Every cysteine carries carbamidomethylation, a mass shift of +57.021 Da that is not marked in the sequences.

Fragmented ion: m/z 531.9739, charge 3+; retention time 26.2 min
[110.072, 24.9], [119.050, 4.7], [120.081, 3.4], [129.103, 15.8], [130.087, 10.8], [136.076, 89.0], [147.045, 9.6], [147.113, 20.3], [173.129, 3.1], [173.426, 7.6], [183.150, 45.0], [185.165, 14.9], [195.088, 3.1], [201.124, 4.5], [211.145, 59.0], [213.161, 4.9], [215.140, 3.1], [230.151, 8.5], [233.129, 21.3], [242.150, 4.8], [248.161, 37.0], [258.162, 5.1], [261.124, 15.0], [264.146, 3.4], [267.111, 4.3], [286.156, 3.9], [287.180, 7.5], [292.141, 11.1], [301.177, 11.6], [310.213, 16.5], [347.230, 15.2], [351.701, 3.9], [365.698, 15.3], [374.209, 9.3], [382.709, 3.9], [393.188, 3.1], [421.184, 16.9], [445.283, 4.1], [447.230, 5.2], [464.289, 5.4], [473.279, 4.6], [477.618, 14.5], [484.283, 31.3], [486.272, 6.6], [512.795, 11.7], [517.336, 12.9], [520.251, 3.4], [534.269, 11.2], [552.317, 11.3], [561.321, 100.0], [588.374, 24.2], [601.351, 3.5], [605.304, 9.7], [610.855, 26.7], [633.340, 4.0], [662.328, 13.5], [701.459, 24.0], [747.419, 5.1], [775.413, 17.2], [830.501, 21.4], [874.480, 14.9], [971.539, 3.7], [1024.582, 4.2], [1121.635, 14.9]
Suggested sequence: YPLVPGHEIAGIVTK, 99%
Chemical formula: C75H120N18O20
Error: +4.5 ppm
Share of listed intensity explained: 84%
Bond coverage: 13 of 14
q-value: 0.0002
Neutral mass: 1592.900 Da
Stretches of unproven order: G11-I12
Peak annotations: immonium H (110.072) | y1-H2O (129.103) | y1-NH3 (130.087) | immonium Y (136.076) | y1 (147.113) | int VT-CO (173.129) | int PL-CO (183.150) | int LV-CO (185.165) | int GH (195.088) | int VT (201.124) | int PL (211.145) | int LV (213.161) | y2-H2O (230.151) | a2 (233.129) | int IAG (242.150) | y2 (248.161) | b2 (261.124) | int HE (267.111) | int PGH (292.141) | int PLV (310.213) | y3 (347.230) | b3 (374.209) | b7++ (382.709) | int PGHE (421.184) | a4 (445.283) | b8++ (447.230) | int PLVPG (464.289) | b4 (473.279) | y14+++ (477.618) | y9++ (484.283) | y10++ (512.795) | y5 (517.336) | int PGHEI (534.269) | b5-H2O (552.317) | y11++ (561.321) | y6 (588.374) | int PLVPGH (601.351) | int PGHEIA (605.304) | y12++ (610.855) | y7 (701.459) | y8 (830.501) | y10 (1024.582) | y11 (1121.635)

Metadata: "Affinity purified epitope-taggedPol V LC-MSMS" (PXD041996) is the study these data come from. The sample was obtained from Arabidopsis thaliana. RNA polymerase V was affinity purified from an Arabidopsis thaliana T87 cell line stably expressing FLAG-tagged NRPE1 and analysed by LC-MS/MS to confirm its subunit composition, supporting a cryo-EM structure of the Pol V elongation complex bound to KTF1. A single run was acquired. Sample conditions: strain: T87 cell line; material: cultured cells; genotype: stably expressing 3xFLAG-10xHis-NRPE1 and GFP; extract: anti-FLAG affinity purified Pol V complex; medium: JPL3 medium. The enzyme used for digestion was trypsin. Instrument = Q Exactive; fragmentation = HCD.